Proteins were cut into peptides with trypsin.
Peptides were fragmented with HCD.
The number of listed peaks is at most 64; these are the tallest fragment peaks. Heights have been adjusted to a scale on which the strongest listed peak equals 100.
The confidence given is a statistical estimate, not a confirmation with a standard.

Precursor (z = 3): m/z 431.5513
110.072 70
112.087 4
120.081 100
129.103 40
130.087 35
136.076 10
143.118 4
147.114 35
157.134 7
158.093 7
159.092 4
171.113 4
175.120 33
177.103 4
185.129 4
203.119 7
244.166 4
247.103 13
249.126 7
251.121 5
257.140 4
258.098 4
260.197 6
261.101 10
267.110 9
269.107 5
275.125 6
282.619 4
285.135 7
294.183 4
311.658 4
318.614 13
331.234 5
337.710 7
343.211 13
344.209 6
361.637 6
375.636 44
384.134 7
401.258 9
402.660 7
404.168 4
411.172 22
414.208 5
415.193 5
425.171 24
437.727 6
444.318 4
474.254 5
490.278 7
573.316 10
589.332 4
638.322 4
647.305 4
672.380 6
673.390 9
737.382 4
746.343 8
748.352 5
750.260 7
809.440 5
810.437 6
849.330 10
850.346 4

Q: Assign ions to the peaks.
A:
| m/z | ion |
|---|---|
| 110.072 | Imm-H |
| 375.636 | b6 2+ |
| 129.103 | y1-H2O |
| 147.114 | y1 |
| 130.087 | y1-NH3 |
| 425.171 | b7 2+ |
| 318.614 | b5 2+ |
| 849.330 | b7 |
| 261.101 | b4 2+ |
| 750.260 | b6 |
| 384.134 | b3 |
| 260.197 | y2 |
| 331.234 | y3 |
| 269.107 | b2 |
| 444.318 | y4 |

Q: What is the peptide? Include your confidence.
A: HMDHDNVIAIK
P(correct): 0.99
Other contenders: none found